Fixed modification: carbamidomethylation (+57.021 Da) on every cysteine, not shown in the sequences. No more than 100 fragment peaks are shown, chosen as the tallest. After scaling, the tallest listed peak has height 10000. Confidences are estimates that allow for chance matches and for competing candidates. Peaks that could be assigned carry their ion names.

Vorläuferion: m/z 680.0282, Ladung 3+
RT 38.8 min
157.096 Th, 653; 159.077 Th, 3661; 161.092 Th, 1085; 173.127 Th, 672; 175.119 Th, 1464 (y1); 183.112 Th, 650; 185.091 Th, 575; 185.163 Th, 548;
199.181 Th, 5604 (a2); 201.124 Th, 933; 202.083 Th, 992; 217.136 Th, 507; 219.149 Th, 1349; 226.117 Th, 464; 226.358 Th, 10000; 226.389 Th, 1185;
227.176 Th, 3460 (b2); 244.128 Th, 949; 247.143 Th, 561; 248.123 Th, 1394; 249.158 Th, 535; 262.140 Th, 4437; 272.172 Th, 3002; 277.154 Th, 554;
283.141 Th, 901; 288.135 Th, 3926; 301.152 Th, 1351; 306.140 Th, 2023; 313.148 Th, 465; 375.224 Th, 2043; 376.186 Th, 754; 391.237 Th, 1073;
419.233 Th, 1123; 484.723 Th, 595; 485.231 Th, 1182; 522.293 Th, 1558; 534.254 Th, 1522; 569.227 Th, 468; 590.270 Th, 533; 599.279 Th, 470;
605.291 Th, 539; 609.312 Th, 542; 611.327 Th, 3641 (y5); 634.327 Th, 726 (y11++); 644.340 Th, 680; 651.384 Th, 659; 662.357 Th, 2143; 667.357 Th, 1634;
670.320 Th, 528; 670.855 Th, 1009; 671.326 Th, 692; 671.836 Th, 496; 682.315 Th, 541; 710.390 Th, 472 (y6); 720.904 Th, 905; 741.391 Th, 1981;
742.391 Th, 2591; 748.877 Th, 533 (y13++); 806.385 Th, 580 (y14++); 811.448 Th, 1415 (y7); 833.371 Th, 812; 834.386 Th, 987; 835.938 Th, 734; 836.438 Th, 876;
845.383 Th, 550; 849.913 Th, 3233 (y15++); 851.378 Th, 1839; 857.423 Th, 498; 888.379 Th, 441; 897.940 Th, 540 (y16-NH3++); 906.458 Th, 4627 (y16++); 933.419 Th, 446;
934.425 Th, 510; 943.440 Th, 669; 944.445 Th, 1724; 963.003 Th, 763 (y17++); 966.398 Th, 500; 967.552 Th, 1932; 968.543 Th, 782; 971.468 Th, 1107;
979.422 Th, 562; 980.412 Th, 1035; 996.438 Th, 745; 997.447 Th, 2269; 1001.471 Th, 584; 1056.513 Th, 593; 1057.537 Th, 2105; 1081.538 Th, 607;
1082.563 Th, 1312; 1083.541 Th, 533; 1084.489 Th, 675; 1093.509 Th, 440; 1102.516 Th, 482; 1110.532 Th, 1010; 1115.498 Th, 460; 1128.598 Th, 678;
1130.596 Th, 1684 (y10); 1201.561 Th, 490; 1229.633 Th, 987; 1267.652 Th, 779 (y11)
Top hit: LLISDTQHYGVTVPHTTR - confident, 99%
Mods: none
Formula: C90H144N26O28
Calculated mass: 2037.0643 Da
Explained intensity: 23%
Bonds covered: 11 of 17
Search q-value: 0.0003
Protein match: MAGUK p55 subfamily member 7 (MPP7, Q5T2T1)
Position in protein: 388-405
Precursor neutral mass: 2037.063 Da
Residues the ladder does not order: T6-Q7, Y9-V11, P14-T17

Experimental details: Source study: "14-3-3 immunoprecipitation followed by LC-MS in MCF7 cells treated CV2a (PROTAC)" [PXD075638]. The origin of the sample is Homo sapiens. Recorded for this sample: strain: MCF7; material: cells; extract: pan-14-3-3 immunoprecipitation. The peptides result from digestion with trypsin. Setup: Orbitrap Exploris 480, HCD.